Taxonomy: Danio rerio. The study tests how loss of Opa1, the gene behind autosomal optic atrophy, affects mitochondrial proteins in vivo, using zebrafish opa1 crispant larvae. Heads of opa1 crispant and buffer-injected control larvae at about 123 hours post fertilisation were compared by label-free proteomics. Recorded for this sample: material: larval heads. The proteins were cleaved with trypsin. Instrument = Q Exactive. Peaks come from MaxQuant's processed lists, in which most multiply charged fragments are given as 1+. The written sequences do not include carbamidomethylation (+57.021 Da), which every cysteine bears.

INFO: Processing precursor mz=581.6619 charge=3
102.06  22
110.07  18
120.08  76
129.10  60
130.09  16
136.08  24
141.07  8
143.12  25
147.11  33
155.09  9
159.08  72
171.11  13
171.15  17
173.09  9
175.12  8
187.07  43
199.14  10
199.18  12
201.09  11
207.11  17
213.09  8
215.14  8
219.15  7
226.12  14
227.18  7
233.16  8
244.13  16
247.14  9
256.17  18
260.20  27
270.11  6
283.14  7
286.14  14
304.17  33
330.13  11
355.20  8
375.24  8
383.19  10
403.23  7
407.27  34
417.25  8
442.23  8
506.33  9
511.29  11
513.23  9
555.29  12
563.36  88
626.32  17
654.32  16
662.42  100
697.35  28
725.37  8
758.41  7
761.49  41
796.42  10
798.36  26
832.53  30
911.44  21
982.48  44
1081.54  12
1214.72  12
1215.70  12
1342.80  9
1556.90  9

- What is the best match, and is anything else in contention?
  DAVDKPDGLAVVGVFLK [secure, 99%]

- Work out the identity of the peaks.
  120.08: immonium F, 129.10: y1-H2O, 130.09: y1-NH3, 143.12: int AV-CO, 147.11: y1, 159.08: a2, 171.11: int AV, 171.15: int VV-CO, 187.07: b2, 199.14: int VV, 213.09: int PD, 219.15: int VF-CO, 244.13: int DK, 247.14: int VF, 256.17: int VVG, 260.20: y2, 270.11: int PDG, 286.14: b3, 304.17: int GVF, 383.19: int PDGL, 403.23: int VGVF, 407.27: y3, 417.25: int GVFL, 506.33: y4, 563.36: y5, 626.32: b6, 662.42: y6, 761.49: y7, 798.36: b8, 832.53: y8, 911.44: b9, 982.48: b10, 1214.72: y12, 1342.80: y13, 1556.90: y15